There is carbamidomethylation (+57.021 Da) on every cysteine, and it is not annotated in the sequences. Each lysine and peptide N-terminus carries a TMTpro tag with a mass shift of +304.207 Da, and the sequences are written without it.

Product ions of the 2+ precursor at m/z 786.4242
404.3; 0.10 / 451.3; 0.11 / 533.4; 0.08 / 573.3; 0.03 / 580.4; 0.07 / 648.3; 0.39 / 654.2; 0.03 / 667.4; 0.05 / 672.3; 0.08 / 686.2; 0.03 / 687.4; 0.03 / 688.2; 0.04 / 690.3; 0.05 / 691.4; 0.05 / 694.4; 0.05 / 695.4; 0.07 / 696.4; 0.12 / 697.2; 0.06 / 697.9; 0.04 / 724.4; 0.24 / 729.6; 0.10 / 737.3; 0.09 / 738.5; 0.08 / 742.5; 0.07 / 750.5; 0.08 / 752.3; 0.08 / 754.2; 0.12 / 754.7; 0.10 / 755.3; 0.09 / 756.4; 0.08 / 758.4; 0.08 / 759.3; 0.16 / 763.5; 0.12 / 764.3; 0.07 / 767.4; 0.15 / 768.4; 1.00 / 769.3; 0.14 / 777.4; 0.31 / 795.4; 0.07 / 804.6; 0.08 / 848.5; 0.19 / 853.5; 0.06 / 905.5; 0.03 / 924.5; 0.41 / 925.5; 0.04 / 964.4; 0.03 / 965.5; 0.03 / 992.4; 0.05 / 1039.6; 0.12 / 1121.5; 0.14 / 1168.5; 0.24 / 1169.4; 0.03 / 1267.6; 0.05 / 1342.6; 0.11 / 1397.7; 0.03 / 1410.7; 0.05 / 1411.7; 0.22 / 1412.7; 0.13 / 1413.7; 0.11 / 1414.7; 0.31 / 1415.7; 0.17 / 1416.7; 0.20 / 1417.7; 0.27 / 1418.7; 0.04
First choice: VEDAEGSEK
Posterior probability: 99%
Elemental formula: C54[13C]14H112N12[15N]4O25
Precursor error: +0.2 ppm
Matched intensity: 35%
Cleavages seen: 8 of 8
Protein match: Phosphoribosylformylglycinamidine synthase subunit PurS (purS, A0A291QBR4)
Residues: 79-87
Organism: Streptomyces formicae
Measured neutral mass: 1570.834 Da
Fragment annotation:
mz,ion
404.3,b1
451.3,y1
533.4,b2
580.4,y2
648.3,b3
667.4,y3
691.4,a4
724.4,y4
777.4,precursor-H2O++
848.5,b5
853.5,y5
905.5,b6
924.5,y6
925.5,y6 M+1
964.4,a7
992.4,b7
1039.6,y7
1121.5,b8
1168.5,y8
1169.4,y8 M+1

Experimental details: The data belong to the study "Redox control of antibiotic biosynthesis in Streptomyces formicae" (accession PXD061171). Derived from Streptomyces formicae. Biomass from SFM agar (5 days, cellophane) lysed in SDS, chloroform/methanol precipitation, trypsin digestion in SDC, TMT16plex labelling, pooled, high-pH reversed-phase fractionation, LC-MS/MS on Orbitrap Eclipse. Experimental condition: material: whole-cell biomass; medium: SFM agar; time: 5 days growth. Proteolytic enzyme: trypsin. Mass spectrometer Orbitrap Eclipse, fragmentation CID. The fragment scans are low resolution (about ±0.5 m/z).